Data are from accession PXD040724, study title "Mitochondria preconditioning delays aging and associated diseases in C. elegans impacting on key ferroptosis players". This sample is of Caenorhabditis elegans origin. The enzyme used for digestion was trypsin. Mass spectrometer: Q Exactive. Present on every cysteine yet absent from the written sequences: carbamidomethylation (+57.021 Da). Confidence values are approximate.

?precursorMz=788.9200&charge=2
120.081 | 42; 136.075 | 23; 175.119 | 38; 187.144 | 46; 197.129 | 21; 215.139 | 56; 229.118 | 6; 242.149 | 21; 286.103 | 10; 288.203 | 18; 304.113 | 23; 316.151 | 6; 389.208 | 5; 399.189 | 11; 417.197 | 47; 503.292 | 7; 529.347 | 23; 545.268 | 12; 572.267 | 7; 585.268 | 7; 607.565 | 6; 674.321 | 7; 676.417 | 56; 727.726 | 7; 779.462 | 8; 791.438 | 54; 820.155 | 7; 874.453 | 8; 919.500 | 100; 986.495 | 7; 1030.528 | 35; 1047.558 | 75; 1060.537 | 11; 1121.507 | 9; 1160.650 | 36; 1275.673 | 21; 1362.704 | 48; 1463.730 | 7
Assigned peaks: y1 (175.119); y2 (288.203); y4 (529.347); y5 (676.417); y6 (791.438); y7 (919.500); y8 (1047.558); y9 (1160.650); y10 (1275.673); y11 (1362.704); y12 (1463.730); b2 (215.139); b4 (417.197); y8-NH3 (1030.528); b2-H2O (197.129); b4-H2O (399.189); a2 (187.144); int DL (229.118); int LQ (242.149); int TSD-H2O (286.103); int TSD (304.113); int SDL (316.151); imm. F (120.081)
Possible identities:
1. ITSDLQQDFQLLR | high, 99%
Modified residues: none; Theoretical neutral mass: 1575.8257 Da; Explained intensity: 86%; Bond coverage: 11 of 12; Measured neutral mass: 1575.825 Da